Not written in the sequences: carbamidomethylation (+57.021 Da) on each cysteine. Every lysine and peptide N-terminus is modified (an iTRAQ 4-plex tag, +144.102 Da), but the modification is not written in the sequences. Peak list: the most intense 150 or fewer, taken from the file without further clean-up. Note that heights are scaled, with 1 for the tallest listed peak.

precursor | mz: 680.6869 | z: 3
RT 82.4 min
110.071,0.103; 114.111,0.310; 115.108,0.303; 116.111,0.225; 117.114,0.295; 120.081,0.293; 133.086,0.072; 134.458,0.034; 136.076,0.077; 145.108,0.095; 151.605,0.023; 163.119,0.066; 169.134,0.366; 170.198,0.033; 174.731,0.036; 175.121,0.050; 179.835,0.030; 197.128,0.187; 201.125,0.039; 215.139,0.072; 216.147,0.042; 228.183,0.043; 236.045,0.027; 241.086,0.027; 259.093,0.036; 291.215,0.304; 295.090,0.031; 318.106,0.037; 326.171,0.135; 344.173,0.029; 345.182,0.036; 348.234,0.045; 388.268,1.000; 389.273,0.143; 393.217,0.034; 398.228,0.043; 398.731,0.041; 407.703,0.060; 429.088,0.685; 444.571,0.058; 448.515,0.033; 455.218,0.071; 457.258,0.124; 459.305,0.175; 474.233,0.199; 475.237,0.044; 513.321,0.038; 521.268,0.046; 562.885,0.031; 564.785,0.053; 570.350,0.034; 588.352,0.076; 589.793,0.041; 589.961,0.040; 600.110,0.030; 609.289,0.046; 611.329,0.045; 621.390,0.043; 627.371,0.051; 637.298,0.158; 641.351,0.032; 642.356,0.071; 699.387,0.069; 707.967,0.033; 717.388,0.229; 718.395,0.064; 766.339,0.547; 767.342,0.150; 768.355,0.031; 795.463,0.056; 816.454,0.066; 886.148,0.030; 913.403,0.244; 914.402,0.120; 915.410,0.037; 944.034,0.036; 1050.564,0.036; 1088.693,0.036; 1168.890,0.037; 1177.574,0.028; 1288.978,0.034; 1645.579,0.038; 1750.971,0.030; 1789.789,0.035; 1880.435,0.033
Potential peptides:
1. AEEYEFLTPVEEAPK	0.99
Mods: only the fixed ones
Calculated mass: 2039.0343 Da
Precursor mass error: +2.3 ppm
Backbone bonds with an ion: 13 of 14
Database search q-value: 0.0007
Protein match: Rho GDP-dissociation inhibitor 1 (ARHGDIA, P52565)
Protein positions: 153-167
Species: Homo sapiens
Order not shown by the fragments: L7-T8
Peak assignments:
114.111  tag reporter
115.108  tag reporter
116.111  tag reporter
117.114  tag reporter
120.081  immonium F
136.076  immonium Y
145.108  cleaved tag
169.134  internal PV-CO
197.128  internal PV
215.139  internal LT
216.147  b1
241.086  internal EE-H2O
259.093  internal EE
291.215  y1
326.171  internal PVE
345.182  b2
388.268  y2
389.273  y2 iso1
455.218  internal PVEE
457.258  y7^2
459.305  y3
474.233  b3
475.237  b3 iso1
570.350  y4-H2O
588.352  y4
637.298  b4
699.387  y5-H2O
717.388  y5
718.395  y5 iso1
766.339  b5
767.342  b5 iso1
768.355  b5 iso2
816.454  y6
913.403  b6
914.402  b6 iso1
915.410  b6 iso2

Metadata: The sample material stems from Homo sapiens. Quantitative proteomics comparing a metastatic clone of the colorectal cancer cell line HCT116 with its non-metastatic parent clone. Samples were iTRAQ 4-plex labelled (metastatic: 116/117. Recorded for this sample: strain: HCT116; material: cells; health: colorectal cancer; itraq mix: metastatic clone (116, 117) vs non-metastatic parent clone (114, 115). Proteolysis: trypsin. MS/MS acquired on LTQ Orbitrap Velos.